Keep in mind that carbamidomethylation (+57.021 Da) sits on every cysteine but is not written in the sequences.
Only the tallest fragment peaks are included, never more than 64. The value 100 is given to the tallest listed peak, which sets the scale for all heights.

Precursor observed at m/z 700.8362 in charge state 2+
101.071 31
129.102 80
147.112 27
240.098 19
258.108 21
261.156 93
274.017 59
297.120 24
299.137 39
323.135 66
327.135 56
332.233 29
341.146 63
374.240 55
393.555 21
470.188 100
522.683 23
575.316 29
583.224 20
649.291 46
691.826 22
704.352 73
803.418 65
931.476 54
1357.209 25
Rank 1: [Gln->pyro-Glu]-QTQEQVENEGKK
Match confidence: very high
Modified residues: cyclisation to pyroglutamate on the N-terminus
Monoisotopic mass: 1399.6579 Da
Precursor mass error: -0.1 ppm
Cleavages seen: 7 of 11
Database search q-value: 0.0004
From protein: Tail-specific protease (BKM63_08145, A0A1J7CML4)
Protein's organism: Flavobacterium johnsoniae
Neutral mass: 1399.658 Da
Fragment matches: imm Q at 101.071; y1-H2O at 129.102; y1 at 147.112; internal QE-H2O at 240.098; internal QE at 258.108; b3-H2O at 323.135; y3 at 332.233; b3 at 341.146; b4 at 470.188; y5 at 575.316; precursor-H2O^2+ at 691.826; y6 at 704.352; y7 at 803.418; y8 at 931.476

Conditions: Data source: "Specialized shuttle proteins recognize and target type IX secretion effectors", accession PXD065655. The sample was prepared from Flavobacterium johnsoniae. Conditions of this sample: strain: CJ1827 (streptomycin-resistant derivative of ATCC 17061); material: cell lysate; medium: Casitone Yeast Extract (CYE); extract: anti-GFP co-immunoprecipitation after DSSO cross-linking. The peptides result from digestion with trypsin. Acquisition was done on Q Exactive Plus. Note that fragments of known charge are reported as if singly charged.